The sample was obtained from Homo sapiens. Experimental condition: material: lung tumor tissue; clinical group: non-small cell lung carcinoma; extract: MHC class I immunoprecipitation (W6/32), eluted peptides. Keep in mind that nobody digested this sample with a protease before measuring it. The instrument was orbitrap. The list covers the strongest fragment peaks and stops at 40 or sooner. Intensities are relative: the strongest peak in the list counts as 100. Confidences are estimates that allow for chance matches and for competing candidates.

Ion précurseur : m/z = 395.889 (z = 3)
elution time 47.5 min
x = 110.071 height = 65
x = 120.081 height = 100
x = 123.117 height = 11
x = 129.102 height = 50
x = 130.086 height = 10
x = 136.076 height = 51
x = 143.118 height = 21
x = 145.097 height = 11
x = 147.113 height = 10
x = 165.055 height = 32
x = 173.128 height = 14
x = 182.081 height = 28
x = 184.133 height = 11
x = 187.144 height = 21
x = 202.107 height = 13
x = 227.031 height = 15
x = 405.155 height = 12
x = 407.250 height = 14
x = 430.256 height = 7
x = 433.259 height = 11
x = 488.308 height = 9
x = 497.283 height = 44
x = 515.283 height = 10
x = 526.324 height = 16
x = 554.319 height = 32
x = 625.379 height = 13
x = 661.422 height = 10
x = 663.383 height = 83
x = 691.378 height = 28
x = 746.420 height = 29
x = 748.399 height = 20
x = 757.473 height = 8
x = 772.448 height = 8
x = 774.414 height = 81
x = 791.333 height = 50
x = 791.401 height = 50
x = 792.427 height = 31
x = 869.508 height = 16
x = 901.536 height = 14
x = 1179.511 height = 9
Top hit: RIHFHTLVY - 0.99
Mods: none
Molecular formula: C57H84N16O12
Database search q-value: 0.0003
Taxon: Homo sapiens
Precursor neutral mass: 1184.645 Da
Order not fixed by the main ion series: I2-H3, L7-V8
Fragment ions:
| m/z | ion |
|---|---|
| 182.081 | y1 |
| 515.283 | y8²⁺ |
| 407.250 | b3 |
| 554.319 | b4 |
| 691.378 | b5 |
| 792.427 | b6 |
| 774.414 | b6-H2O |
| 526.324 | a4 |
| 663.383 | a5 |
| 110.071 | H immonium |
| 120.081 | F immonium |
| 136.076 | Y immonium |